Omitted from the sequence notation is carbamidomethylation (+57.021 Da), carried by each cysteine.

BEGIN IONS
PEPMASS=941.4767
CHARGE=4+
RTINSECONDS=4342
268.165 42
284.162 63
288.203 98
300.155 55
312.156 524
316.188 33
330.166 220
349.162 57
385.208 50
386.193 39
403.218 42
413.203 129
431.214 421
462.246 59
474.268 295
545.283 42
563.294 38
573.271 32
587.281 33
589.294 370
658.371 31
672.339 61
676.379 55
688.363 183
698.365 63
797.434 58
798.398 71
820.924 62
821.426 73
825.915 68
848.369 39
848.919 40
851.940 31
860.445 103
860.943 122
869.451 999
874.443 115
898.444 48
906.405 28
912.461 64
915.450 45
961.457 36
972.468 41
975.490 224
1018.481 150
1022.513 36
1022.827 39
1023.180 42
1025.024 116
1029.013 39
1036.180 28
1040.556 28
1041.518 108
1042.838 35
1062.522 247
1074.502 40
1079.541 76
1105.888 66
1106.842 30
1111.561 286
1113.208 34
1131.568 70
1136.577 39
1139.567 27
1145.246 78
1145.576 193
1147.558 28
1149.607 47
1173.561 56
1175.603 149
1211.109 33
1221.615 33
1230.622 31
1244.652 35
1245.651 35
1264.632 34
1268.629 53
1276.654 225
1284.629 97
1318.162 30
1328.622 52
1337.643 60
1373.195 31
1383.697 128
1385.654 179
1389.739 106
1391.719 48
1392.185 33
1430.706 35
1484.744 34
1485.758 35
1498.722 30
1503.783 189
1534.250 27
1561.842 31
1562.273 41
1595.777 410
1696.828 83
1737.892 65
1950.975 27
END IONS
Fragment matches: 268.165 = internal-PIG | 288.203 = y2 | 300.155 = internal-GEL | 312.156 = b3-H2O | 316.188 = internal-TLT | 330.166 = b3 | 349.162 = internal-PHN | 403.218 = a4 | 413.203 = b4-H2O | 431.214 = b4 | 462.246 = internal-PHNL | 474.268 = y4 | 563.294 = internal-PHNLT | 589.294 = y5 | 676.379 = internal-PHNLTL | 688.363 = y6 | 698.365 = internal-PIGPWF | 820.924 = y14 2+ | 821.426 = y14 2+ M+1 | 848.919 = b15-H2O 2+ | 860.445 = y15-H2O 2+ | 860.943 = y15-NH3 2+ | 869.451 = y15 2+ | 874.443 = y7 | 898.444 = b16-H2O 2+ | 975.490 = y8 | 1022.513 = y26 3+ | 1025.024 = y18 2+ | 1041.518 = y27 3+ | 1062.522 = y9 | 1111.561 = y29 3+ | 1145.246 = y30 3+ | 1145.576 = y30 3+ M+1 | 1175.603 = y10 | 1211.109 = y21 2+ | 1268.629 = y22 2+ | 1276.654 = y11 | 1318.162 = y23 2+ | 1389.739 = y12 | 1485.758 = y13-H2O | 1503.783 = y13 | 1696.828 = b15-H2O | 1737.892 = y15
Best candidate: DTLTPIGPWFVDKEDVPDPHNLTLSTWVN(deam)GELR
ID confidence: 99%
Next best: none in contention
Mods: deamidation on N29; Formula: C171H256N42O54; Matched intensity: 67%; Species: Photorhabdus laumondii; Stretches of unproven order: D1-L3, P5-I6, P8-F10, K13-D15, V16-D18, G30-E31, L32-R33

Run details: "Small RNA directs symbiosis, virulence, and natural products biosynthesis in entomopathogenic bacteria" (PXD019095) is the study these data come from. The sample was sourced from Photorhabdus laumondii. Digestion enzyme: trypsin. MS used: Q Exactive.